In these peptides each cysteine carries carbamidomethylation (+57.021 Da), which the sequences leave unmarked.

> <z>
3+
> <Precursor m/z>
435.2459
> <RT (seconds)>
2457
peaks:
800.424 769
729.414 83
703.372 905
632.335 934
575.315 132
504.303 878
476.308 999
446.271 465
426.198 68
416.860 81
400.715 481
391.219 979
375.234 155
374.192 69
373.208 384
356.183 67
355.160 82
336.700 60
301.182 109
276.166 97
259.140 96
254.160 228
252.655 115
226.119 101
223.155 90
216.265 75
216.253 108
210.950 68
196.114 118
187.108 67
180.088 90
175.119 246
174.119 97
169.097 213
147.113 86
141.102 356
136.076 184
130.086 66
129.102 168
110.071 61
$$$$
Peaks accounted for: 175.119 y1 +R, 276.166 y2 +T, 375.234 y3 +V, 446.271 y4 +A, 575.315 y5 +E, 632.335 y6 +G, 703.372 y7 +A, 800.424 y8 +P, 400.715 y8++, 254.160 b2 +RP, 391.219 b3 +H, 196.114 b3++, 504.303 b4 +I, 252.655 b4++, 301.182 b5++ +P, 336.700 b6++ +A, 729.414 b7 +G, 259.140 y2-NH3, 373.208 b3-H2O, 374.192 b3-NH3, 187.108 b3-H2O++, 476.308 a4, 141.102 int. PA-CO, 169.097 int. PA, 226.119 int. PAG, 355.160 int. PAGE, 426.198 int. PAGEA, 110.071 imm(H)
Match: RPHIPAGEAVTR
Chance of being right: 99%
Formula: C56H94N20O16 | Calculated mass: 1302.7157 Da | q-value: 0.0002 | Protein: Carbon monoxide-induced hydrogenase, large subunit (NAMH_1057, B9L9Z8) | Residues the ladder does not order: R1-P2

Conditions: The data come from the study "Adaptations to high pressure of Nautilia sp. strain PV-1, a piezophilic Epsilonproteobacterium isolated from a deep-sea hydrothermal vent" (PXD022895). In terms of species, the sample is from Nautilia sp. PV-1. Experimental condition: strain: PV-1; material: cells; genome: NZ_CP026530. Cleavage enzyme: trypsin. Instrument used: Q Exactive HF.